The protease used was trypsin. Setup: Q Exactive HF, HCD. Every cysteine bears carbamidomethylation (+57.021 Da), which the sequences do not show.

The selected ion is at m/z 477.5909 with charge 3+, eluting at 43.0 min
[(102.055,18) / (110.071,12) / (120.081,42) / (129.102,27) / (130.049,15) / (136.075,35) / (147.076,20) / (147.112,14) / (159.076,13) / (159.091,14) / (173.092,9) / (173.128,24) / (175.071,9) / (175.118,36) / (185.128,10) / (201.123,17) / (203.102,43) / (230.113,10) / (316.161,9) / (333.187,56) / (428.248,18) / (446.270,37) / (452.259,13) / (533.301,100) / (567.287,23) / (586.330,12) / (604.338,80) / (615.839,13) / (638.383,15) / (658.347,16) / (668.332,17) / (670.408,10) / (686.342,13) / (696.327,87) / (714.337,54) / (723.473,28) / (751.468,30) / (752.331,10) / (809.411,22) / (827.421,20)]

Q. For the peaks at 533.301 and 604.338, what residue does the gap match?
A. The peaks are 71.037 apart, matching alanine (A) with residue mass 71.037.

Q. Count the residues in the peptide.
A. It contains 13 residues.

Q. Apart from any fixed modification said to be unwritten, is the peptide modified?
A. No, nothing to report.

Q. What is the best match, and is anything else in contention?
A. EALRDEIASLSAR
Posterior probability: 99%
Alternatives: none found

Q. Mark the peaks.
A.
a1: 102.055
int(AS): 159.076
a2: 173.092
int(SL-CO): 173.128
y1: 175.118
int(AL): 185.128
int(SL): 201.123
y3-NH3: 316.161
y3: 333.187
y4: 446.270
b4-H2O: 452.259
y5: 533.301
b5-H2O: 567.287
y6-H2O: 586.330
y6: 604.338
y11^2+: 615.839
a6: 686.342
b6-H2O: 696.327
b6: 714.337
b7-H2O: 809.411
b7: 827.421

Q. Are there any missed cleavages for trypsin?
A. 1; cleavage was missed after R4.